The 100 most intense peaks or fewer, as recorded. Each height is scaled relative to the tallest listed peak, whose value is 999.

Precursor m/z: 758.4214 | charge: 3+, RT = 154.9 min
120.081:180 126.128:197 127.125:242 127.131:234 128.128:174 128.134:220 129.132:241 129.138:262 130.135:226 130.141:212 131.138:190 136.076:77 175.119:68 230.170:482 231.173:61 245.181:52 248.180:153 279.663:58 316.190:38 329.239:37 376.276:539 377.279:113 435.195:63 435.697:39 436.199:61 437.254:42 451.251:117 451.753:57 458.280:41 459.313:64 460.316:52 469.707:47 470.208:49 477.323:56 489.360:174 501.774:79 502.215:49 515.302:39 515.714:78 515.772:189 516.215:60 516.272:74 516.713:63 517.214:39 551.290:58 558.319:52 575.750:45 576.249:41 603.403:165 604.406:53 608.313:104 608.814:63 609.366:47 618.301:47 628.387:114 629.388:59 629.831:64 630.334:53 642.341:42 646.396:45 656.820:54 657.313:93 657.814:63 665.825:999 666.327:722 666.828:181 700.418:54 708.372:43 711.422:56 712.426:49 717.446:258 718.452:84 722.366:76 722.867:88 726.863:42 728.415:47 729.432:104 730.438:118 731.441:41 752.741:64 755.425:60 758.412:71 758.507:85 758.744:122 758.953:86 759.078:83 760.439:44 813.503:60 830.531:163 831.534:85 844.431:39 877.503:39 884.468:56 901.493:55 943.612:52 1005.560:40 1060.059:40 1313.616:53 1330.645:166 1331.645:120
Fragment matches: y1 376.28; y2 489.36; y2++ 245.18; y3 603.40; y4 717.45; y5 830.53; y6 943.61; b3 558.32; b3++ 279.66; b6 901.49; b6++ 451.25; b7++ 515.77; b8++ 551.29; b9++ 608.31; b10 1330.65; b10++ 665.83; b11++ 722.37; y4-NH3 700.42; y5-NH3 813.50; b4-NH3 642.34; b5-NH3 755.43; b6-NH3 884.47; b10-NH3 1313.62; b10-H2O++ 656.82; b10-NH3++ 657.31; precursor-NH3+++ 752.74; tag ion 230.17; tag reporter 126.13; tag reporter 127.13; tag reporter 127.13; tag reporter 128.13; tag reporter 128.13; tag reporter 129.13; tag reporter 129.14; tag reporter 130.14; tag reporter 130.14; tag reporter 131.14; tag ion isotope 231.17; y1 isotope 377.28; b6++ isotope 451.75; b7++ isotope 516.27; y3 isotope 604.41; b9++ isotope 608.81; b10-NH3++ isotope 657.81; b10++ isotope 666.33; b10++ 2nd isotope 666.83; y4 isotope 718.45; b11++ isotope 722.87; y5 isotope 831.53; b10 isotope 1331.65
Assignment: (tmt)-GRDTLQ(deam)EANDILNNLK(tmt)
Match confidence: high
Formula: C91[13C]8H167N25[15N]2O33
Calculated monoisotopic mass: 2272.2429 Da
Mass error: -0.2 ppm
Bonds covered: 11 of 15
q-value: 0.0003
From protein: Laminin subunit gamma-1 (LAMC1, P11047)
Location: 1356-1371
Neutral mass: 2272.242 Da

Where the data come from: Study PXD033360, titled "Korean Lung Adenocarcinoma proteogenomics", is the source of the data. The sample originates from Homo sapiens. Conditions of this sample: material: lung tissue; clinical group: never-smoker lung adenocarcinoma without EGFR or ALK alteration; extract: tryptic peptides, high-pH reversed-phase fraction, global proteome; fraction: 10. Enzyme used for proteolysis: trypsin. Measured on Q Exactive (HCD).